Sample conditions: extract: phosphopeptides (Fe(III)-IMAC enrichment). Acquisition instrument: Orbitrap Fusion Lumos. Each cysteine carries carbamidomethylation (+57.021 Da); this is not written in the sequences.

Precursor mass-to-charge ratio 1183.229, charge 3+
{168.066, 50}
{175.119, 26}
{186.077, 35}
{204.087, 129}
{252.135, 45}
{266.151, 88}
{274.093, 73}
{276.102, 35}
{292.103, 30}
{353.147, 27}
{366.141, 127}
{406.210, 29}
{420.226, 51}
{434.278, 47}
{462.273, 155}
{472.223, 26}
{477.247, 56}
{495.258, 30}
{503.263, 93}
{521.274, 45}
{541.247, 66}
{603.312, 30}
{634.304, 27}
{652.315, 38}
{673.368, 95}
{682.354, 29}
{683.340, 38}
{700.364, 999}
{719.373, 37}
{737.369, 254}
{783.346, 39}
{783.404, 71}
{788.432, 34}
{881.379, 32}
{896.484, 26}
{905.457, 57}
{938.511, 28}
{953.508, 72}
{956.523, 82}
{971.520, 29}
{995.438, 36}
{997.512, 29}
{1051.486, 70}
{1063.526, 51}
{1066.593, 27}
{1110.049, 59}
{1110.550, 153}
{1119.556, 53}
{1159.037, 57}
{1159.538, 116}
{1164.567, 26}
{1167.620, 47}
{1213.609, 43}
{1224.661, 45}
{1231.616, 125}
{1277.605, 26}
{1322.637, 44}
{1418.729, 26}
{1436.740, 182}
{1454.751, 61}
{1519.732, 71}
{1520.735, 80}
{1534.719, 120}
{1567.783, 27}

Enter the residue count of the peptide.
36 residues.

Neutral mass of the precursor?
3546.665 Da, from (m/z − 1.00728) × 3.

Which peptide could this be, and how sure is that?
GAM[+15.9949]PPAPVPAGTPAPPGPATMMPDGTLGLT[+79.9663]PPTTER, probability 0.99

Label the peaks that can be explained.
175.12 y1, 252.14 PPG internal, 266.15 PPA internal, 276.10 b3, 406.21 b5-CH4SO, 420.23 PAPPG internal, 462.27 PPAPV internal, 477.25 b6-CH4SO, 495.26 PAGTPA internal, 521.27 PPGPAT internal, 541.25 b6, 603.31 y5, 673.37 b8-CH4SO, 682.35 y6-H2O, 683.34 y6-NH3, 700.36 y6, 737.37 b8, 783.40 y7-H3PO4, 881.38 y7, 896.48 y8-H3PO4, 905.46 b10, 953.51 y9-H3PO4, 1051.49 y9, 1063.53 b12, 1066.59 y10-H3PO4, 1110.05 y22-H3PO4^2, 1110.55 y22-H3PO4^2 13C, 1159.04 y22^2, 1159.54 y22^2 13C, 1164.57 y10, 1167.62 b14-CH4SO, 1213.61 b14-H2O, 1224.66 y12-H3PO4, 1231.62 b14, 1322.64 y12, 1418.73 b17-CH4SO, 1436.74 y14-H3PO4, 1534.72 y14, 1567.78 y15-H3PO4